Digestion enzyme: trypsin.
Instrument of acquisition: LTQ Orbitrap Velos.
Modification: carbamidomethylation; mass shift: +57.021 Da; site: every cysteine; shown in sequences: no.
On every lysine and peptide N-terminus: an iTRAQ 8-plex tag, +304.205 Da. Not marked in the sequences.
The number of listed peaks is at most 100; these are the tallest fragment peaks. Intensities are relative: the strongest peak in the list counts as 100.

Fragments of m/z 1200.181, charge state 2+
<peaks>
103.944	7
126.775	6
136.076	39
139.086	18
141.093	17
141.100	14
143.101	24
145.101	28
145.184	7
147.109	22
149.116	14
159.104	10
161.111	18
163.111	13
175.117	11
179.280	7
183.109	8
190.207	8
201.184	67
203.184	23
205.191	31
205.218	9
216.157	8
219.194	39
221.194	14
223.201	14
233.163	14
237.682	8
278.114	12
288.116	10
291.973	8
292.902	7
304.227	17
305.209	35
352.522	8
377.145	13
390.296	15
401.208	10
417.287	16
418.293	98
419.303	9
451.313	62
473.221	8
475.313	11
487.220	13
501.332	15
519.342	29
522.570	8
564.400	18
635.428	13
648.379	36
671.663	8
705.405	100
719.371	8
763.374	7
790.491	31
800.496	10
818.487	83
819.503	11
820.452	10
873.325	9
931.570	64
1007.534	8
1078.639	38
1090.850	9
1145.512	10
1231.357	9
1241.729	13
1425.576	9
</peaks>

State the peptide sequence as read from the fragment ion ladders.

The neutral mass calculated from the precursor m/z 1200.181 and charge 2+ is 2398.347 Da.

y fragments, read from the C-terminus, starting with one water and one proton (19.018):
y1 451.313: +432.295 = K(+304.21)
y2 564.400: +113.087 = L/I
y3 635.428: +71.028 = A
Gap between the last y ion and the whole peptide (MH+): 1763.93 = an unread stretch

Stepping through the b ions from the N-terminus, beginning from a proton (1.007):
b1 418.293: +417.286 = L/I with the terminal +304.21
b2 519.342: +101.049 = T
b3 648.379: +129.037 = E
b4 705.405: +57.026 = G
b5 818.487: +113.082 = L/I
b6 931.570: +113.083 = L/I
b7 1078.639: +147.069 = F

Between the cleavages of b 1078.639 and y 635.428, by the precursor mass: 686.30 = an unread stretch

That gives LTEGLLF<686.30>ALK; these steps do not settle the rest. L stands for leucine or isoleucine, which have the same mass.

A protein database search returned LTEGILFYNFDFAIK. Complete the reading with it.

Gap 686.30 -> YNFDF (686.270)
Its calculated mass is 2398.340 Da, and the precursor gives 2398.347.

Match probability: 0.99
Assignments: 451.313: y1, 564.400: y2, 635.428: y3, 418.293: b1, 519.342: b2, 648.379: b3, 705.405: b4, 818.487: b5, 931.570: b6, 1078.639: b7, 501.332: b2-18, 390.296: a1, 790.491: a5, 278.114: internal YN, 288.116: internal TEG, 377.145: internal NFD, 136.076: Imm-Y, 305.209: intact tag